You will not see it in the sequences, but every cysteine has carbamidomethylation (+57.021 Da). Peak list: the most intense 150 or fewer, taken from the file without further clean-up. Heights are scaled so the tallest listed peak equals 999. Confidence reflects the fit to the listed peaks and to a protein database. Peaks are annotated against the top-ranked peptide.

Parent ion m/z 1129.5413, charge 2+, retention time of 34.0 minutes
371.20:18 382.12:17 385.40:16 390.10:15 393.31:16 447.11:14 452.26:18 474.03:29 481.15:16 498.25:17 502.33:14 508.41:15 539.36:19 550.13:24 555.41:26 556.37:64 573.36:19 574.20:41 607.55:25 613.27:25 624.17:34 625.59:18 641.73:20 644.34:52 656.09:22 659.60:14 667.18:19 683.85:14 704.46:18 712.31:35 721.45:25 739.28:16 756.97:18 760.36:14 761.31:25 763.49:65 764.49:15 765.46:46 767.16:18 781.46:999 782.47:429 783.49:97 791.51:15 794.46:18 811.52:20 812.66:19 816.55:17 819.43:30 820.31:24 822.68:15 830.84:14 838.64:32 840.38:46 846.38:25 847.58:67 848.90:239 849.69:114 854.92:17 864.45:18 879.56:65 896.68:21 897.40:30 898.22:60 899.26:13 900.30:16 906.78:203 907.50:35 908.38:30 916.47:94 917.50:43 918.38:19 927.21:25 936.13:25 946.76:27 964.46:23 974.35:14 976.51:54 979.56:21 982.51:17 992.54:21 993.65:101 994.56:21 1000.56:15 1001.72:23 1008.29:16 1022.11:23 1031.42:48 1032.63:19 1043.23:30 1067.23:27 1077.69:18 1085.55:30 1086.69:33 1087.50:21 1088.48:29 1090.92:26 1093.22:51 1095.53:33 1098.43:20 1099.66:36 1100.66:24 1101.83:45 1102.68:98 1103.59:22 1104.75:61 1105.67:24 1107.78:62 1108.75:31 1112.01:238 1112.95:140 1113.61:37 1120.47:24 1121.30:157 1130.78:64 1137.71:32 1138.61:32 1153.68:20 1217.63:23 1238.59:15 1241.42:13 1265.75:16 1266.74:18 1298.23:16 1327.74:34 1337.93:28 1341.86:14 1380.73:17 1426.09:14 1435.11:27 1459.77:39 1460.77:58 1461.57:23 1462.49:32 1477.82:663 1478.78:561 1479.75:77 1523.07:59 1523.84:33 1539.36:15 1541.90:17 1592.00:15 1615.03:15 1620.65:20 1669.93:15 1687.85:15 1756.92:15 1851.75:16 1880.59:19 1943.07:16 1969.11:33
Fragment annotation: 644.34 (y6), 781.46 (y7), 896.68 (y8), 993.65 (y9), 848.90 (y15 2+), 906.78 (y16 2+), 1137.71 (b10), 1477.82 (b13), 1969.11 (b18), 555.41 (y5-H2O), 556.37 (y5-NH3), 763.49 (y7-H2O), 964.46 (b9-NH3), 1459.77 (b13-H2O), 1460.77 (b13-NH3), 782.47 (y7 13C), 994.56 (y9 13C), 1478.78 (b13 13C)
Proposed sequence: MTVDDNASFRQPDHAALVDR, 90%
Elemental formula: C94H148N30O33S; Monoisotopic mass: 2257.0546 Da; Protein: Succinate--CoA ligase [ADP-forming] subunit beta (sucC, U1FB21); Taxon: Cutibacterium granulosum; Residues whose order the peaks leave open: M1-D4, N6-R10, A15-V18, D19-R20

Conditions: The sample originates from Cutibacterium granulosum DSM 20700. enzyme=trypsin. Fragmentation: CID; instrument: Orbitrap Fusion Lumos. Expect fragment mass errors of up to 0.5 m/z.